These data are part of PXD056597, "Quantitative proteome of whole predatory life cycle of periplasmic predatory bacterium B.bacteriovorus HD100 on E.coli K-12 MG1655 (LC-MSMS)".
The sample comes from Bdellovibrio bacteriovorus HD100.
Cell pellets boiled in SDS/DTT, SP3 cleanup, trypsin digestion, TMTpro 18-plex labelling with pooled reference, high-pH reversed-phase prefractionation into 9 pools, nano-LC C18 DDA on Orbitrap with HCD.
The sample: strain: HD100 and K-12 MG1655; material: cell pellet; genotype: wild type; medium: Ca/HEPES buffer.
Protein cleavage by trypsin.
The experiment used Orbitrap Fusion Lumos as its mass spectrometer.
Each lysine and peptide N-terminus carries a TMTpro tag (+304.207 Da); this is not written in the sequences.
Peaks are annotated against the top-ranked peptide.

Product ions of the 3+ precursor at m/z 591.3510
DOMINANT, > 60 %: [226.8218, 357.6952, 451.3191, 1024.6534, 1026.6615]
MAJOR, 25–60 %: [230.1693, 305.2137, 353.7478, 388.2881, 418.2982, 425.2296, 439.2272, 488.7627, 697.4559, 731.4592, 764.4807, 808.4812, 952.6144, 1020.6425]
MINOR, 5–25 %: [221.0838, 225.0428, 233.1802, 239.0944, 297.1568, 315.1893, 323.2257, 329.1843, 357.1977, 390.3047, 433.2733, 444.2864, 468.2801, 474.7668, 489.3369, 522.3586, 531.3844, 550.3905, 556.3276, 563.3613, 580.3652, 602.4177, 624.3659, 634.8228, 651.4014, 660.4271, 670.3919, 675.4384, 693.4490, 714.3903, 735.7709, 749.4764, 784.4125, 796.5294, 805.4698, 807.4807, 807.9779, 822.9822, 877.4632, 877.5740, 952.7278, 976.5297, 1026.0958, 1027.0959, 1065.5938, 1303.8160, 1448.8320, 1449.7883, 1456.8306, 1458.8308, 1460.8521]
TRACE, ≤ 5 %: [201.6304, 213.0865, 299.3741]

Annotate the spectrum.
305.2137  cleaved tag
329.1843  b3++
357.6952  b4++
433.2733  b1
439.2272  b5++
451.3191  y1
488.7627  b6++
550.3905  y2
670.3919  y9++
697.4559  y3
714.3903  b4
796.5294  y4
877.4632  b5
976.5297  b6

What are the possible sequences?
QSHGYVVFVK, 0.99